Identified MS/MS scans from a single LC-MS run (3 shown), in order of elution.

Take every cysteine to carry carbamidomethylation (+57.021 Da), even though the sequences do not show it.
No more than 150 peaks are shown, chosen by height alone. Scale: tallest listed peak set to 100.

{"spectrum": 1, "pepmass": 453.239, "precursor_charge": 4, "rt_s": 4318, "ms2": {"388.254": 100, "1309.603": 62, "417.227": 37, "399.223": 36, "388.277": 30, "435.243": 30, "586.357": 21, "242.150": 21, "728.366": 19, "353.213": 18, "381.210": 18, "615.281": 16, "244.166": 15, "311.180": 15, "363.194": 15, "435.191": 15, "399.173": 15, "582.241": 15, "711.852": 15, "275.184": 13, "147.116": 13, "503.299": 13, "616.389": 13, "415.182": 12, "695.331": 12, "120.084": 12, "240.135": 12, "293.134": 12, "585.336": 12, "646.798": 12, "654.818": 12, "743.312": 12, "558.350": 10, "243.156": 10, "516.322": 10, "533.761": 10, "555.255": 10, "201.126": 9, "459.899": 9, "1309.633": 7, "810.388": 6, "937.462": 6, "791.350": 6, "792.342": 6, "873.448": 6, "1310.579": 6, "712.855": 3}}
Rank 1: SLHDELNKEADGILQK
Confidence: 0.99
Peak annotations:
ion	m/z
b(2)	201.126
y(3)	388.254
int. DGIL	399.223
b(4)-H2O	435.191
b(9)^2+	533.761
y(5)	558.350
b(5)	582.241
b(12)-NH3^2+	646.798
b(6)	695.331
b(13)^2+	711.852
y(13)-NH3^2+	728.366
b(7)-H2O	791.350
b(7)-NH3	792.342
y(8)	873.448
b(8)	937.462
b(12)	1309.603

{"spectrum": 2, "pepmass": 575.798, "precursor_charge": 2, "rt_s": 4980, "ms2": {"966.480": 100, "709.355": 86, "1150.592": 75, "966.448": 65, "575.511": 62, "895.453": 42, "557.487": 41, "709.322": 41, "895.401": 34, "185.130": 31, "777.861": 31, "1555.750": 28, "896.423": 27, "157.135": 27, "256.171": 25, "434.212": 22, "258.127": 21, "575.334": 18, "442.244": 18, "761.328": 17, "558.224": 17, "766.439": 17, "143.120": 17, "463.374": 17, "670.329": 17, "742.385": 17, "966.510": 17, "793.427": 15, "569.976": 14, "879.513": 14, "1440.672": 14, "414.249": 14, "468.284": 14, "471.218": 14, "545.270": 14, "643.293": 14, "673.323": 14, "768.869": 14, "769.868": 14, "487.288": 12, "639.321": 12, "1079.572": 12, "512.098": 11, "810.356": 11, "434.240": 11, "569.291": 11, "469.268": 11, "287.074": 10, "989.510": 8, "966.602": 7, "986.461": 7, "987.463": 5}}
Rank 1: AIAWFQSAEK
Confidence: 0.90
Peak annotations:
ion	m/z
a(2)	157.135
b(2)	185.130
b(3)	256.171
b(4)	442.244
y(5)-NH3	545.270
y(6)	709.355
y(7)	895.453
y(8)	966.480
b(9)-H2O	986.461
b(9)-H2O M+1	987.463
y(9)	1079.572
parent	1150.592

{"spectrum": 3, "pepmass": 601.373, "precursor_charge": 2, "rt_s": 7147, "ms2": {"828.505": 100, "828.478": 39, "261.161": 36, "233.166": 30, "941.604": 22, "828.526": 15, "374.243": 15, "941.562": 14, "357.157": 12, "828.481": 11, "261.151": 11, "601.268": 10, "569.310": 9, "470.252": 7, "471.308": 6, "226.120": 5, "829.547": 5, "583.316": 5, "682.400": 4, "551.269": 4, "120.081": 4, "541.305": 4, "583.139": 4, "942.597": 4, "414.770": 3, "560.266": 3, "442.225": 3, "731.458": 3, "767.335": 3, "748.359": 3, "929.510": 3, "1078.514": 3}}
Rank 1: FLIPQMIVIK
Confidence: 0.90
Peak annotations:
ion	m/z
imm. F	120.081
int. PQ	226.120
a(2)	233.166
b(2)	261.161
b(3)	374.243
b(4)	471.308
int. PQMIVI	682.400
y(6)	731.458
y(7)	828.505
y(8)	941.604

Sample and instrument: organism=Fasciola hepatica. Conditions of this sample: material: extracellular vesicles from excretory-secretory products; time: adult stage, 5 h culture; extract: gravity flow dialysis isolation. The protease used was trypsin.